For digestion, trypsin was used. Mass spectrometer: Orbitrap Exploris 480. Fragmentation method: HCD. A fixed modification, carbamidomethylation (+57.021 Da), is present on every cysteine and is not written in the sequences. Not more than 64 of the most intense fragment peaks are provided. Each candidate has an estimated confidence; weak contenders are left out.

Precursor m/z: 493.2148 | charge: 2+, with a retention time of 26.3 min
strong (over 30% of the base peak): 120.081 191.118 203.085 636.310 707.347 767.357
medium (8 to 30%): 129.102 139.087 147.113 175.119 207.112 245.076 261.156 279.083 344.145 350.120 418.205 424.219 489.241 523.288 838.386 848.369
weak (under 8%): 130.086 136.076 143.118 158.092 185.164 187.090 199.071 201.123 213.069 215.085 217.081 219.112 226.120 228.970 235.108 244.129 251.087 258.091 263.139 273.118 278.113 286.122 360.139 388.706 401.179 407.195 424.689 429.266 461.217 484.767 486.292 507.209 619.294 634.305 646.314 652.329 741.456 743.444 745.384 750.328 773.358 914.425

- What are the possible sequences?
  M[+15.9949]MAFAGADR [98%]

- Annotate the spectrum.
  120.08 imm. F, 158.09 y1-NH3, 175.12 y1, 191.12 int AF-CO, 203.09 int MA, 215.09 b2-CH4SO, 219.11 int AF, 251.09 a2, 273.12 y2-NH3, 279.08 b2, 286.12 b3-CH4SO, 350.12 b3, 401.18 y4-NH3, 418.21 y4, 461.22 prec-CH4SO²⁺, 489.24 y5, 636.31 y6, 707.35 y7, 838.39 y8

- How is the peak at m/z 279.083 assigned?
  At m/z 279.083: b2, corresponding to the first 2 residues (MM), charge 1+.